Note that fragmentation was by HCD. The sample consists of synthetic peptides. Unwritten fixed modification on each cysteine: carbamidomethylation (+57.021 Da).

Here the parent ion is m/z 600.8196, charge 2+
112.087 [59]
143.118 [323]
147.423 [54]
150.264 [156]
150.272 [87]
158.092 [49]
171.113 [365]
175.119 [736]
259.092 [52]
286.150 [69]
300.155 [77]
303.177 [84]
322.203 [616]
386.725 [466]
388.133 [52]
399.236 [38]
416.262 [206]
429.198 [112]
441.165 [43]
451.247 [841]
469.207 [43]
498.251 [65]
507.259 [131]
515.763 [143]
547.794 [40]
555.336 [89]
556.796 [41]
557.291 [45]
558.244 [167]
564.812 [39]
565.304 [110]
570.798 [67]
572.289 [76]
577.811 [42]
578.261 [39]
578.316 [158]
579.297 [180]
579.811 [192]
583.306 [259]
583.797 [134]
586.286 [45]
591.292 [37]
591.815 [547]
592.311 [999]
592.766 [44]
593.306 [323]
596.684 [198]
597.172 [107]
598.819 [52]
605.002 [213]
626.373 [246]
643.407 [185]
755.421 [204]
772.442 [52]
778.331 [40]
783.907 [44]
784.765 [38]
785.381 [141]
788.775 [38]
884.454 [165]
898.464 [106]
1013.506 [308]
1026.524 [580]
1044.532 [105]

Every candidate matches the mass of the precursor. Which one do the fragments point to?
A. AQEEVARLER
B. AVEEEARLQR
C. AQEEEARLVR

Candidate B. Tally of matched b and y ions: 3 for A, 17 for B and 3 for C.

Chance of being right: 0.99
Assignments: prec-NH3^2 (592.311), y7^2 (451.247), y1 (175.119), y5^2 (322.203), b9 (1026.524), prec-H2O^2 (591.815), y6^2 (386.725), b2 (171.113), a2 (143.118), y8-NH3 (1013.506), y5-NH3 (626.373), y3 (416.262), y6-NH3 (755.421), y5 (643.407), b5 (558.244), y7-NH3 (884.454), y8^2 (515.763), b7 (785.381), y8-NH3^2 (507.259), b4 (429.198), y9^2 (565.304), b8 (898.464), y4-NH3 (555.336), y2 (303.177), b3 (300.155), y2-NH3 (286.150), Imm-R-NH3 (112.087), int. EEE (388.133), y6 (772.442), int. EE (259.092), y1-NH3 (158.092), y3-NH3 (399.236)